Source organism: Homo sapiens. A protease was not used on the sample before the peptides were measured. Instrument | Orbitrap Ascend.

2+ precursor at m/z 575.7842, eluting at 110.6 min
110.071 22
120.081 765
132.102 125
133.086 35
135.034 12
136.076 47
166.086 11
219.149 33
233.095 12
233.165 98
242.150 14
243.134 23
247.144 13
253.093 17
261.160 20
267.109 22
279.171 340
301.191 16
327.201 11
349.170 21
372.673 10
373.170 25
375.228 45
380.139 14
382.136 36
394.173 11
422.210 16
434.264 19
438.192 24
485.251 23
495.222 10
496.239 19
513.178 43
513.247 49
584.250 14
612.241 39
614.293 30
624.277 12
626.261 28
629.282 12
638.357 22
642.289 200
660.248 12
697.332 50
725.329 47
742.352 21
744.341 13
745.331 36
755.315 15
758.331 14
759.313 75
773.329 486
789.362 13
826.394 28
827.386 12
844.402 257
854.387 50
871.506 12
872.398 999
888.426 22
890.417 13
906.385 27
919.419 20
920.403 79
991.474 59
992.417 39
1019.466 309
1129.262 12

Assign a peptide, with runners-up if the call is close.
FLDHEMVFL
Match probability: 0.99

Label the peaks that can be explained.
132.102 -> y1, 279.171 -> y2, 261.160 -> b2, 513.247 -> b4, 642.289 -> b5, 773.329 -> b6, 872.398 -> b7, 1019.466 -> b8, 624.277 -> b5-18, 755.315 -> b6-18, 854.387 -> b7-18, 233.165 -> a2, 485.251 -> a4, 614.293 -> a5, 745.331 -> a6, 844.402 -> a7, 991.474 -> a8, 219.149 -> internal VF-28, 247.144 -> internal VF, 253.093 -> internal DH, 267.109 -> internal HE, 382.136 -> internal DHE, 495.222 -> internal LDHE, 513.178 -> internal DHEM, 110.071 -> H immonium, 120.081 -> F immonium

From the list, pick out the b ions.
b2, b4, b5, b6, b7 and b8.

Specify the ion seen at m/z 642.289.
m/z 642.289, ion b5, the first 5 residues (FLDHE), charge 1+.